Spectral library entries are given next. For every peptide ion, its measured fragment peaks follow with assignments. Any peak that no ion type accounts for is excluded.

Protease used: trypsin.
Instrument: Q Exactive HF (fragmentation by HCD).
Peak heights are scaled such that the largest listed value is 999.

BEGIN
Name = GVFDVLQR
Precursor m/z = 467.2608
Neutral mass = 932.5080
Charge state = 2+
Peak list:
	120.081 | 999 <F immonium>
	129.102 | 984 <a2+>
	157.097 | 142 <b2+>
	158.093 | 74 <y1-NH3+>
	175.119 | 414 <y1+>
	303.177 | 105 <y2+>
	341.220 | 120 <int VLQ>
	362.171 | 44 <int VFD>
	416.261 | 292 <y3+>
	515.331 | 496 <y4+>
	630.357 | 470 <y5+>
	759.401 | 180 <b7+>
	777.424 | 545 <y6+>
END
Est. probability: 0.99

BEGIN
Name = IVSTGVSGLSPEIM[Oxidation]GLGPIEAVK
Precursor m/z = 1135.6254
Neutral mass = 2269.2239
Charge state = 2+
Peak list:
	129.102 | 133 <y1-H2O+>
	130.086 | 65 <y1-NH3+>
	147.113 | 106 <y1+>
	173.128 | 73 <int LS-CO>
	185.092 | 58 <int SP>
	185.165 | 172 <a2+>
	201.124 | 112 <int LS>
	213.160 | 183 <b2+>
	228.098 | 78 <int STG-H2O>
	244.129 | 57 <int GVS>
	246.109 | 67 <int STG>
	246.181 | 73 <y2+>
	258.145 | 125 <int TGV>
	282.182 | 58 <b3-H2O+>
	300.155 | 65 <int EAV>
	300.191 | 80 <b3+>
	317.218 | 136 <y3+>
	340.187 | 65 <int PEI>
	345.177 | 264 <int VSTG>
	383.227 | 57 <b4-H2O+>
	413.240 | 71 <int IEAV>
	430.266 | 75 <a5+>
	440.251 | 245 <b5-H2O+>
	446.262 | 181 <y4+>
	458.262 | 267 <b5+>
	529.334 | 112 <a6+>
	539.325 | 116 <b6-H2O+>
	557.329 | 140 <b6+>
	626.356 | 67 <b7-H2O+>
	656.398 | 228 <y6+>
	683.367 | 79 <b8-H2O+>
	685.373 | 98 <y13++>
	701.385 | 93 <b8+>
	713.420 | 714 <y7+>
	796.456 | 68 <b9-H2O+>
	814.463 | 94 <b9+>
	826.506 | 108 <y8+>
	883.520 | 421 <y9+>
	901.493 | 78 <b10+>
	1030.563 | 260 <y10+>
	1079.643 | 55 <y11-CH4SO+>
	1143.652 | 136 <y11+>
	1272.689 | 53 <y12+>
	1305.744 | 488 <y13-CH4SO+>
	1369.739 | 999 <y13+>
	1392.780 | 342 <y14-CH4SO+>
	1456.773 | 688 <y14+>
	1569.839 | 93 <y15+>
	1626.878 | 232 <y16+>
	1649.910 | 188 <y17-CH4SO+>
	1713.919 | 336 <y17+>
END
Est. probability: 0.99